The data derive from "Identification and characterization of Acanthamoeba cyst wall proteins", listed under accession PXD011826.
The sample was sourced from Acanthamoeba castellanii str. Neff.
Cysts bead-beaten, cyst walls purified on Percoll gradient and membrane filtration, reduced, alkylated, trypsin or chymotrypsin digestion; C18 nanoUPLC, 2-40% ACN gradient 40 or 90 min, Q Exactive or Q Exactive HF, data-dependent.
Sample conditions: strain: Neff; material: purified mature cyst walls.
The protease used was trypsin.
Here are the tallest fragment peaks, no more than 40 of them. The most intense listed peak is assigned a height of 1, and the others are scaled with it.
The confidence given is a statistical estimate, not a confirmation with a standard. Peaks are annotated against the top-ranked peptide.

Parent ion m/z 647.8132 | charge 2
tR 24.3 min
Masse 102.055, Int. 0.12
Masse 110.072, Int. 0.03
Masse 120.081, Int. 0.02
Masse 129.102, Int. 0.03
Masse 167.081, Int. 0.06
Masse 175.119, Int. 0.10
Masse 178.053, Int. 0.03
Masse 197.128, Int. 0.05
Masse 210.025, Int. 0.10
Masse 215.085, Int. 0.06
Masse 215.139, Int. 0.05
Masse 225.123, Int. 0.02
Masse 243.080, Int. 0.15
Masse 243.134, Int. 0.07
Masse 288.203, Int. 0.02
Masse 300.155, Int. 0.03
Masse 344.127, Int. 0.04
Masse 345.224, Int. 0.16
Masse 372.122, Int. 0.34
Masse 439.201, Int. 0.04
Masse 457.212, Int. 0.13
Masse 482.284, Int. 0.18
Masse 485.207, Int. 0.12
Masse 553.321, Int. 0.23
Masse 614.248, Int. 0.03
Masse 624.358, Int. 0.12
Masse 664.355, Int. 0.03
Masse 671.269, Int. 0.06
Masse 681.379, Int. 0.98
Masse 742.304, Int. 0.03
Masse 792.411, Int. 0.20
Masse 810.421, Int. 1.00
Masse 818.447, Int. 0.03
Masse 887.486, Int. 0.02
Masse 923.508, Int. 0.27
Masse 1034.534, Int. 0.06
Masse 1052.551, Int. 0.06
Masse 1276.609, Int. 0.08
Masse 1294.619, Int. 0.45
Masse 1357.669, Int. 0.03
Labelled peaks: 175.119: y1, 288.203: y2, 345.224: y3, 482.284: y4, 553.321: y5, 624.358: y6, 681.379: y7, 810.421: y8, 923.508: y9, 1052.551: y10, 243.080: b2, 372.122: b3, 485.207: b4, 614.248: b5, 671.269: b6, 742.304: b7, 664.355: y7-NH3, 792.411: y8-H2O, 1034.534: y10-H2O, 215.085: a2, 344.127: a3, 457.212: a4, 1294.619: precursor, 215.139: int EI-CO, 225.123: int EI-H2O, 243.134: int EI, 300.155: int IEG, 102.055: immonium E, 110.072: immonium H
Best hit: [Gln->pyro-Glu]-QMEIEGAAHGLR (almost certain, 99%)
Formula: C54H87N17O18S
Intensity explained: 91%
Cleavages seen: 10 of 11
Species: Acanthamoeba castellanii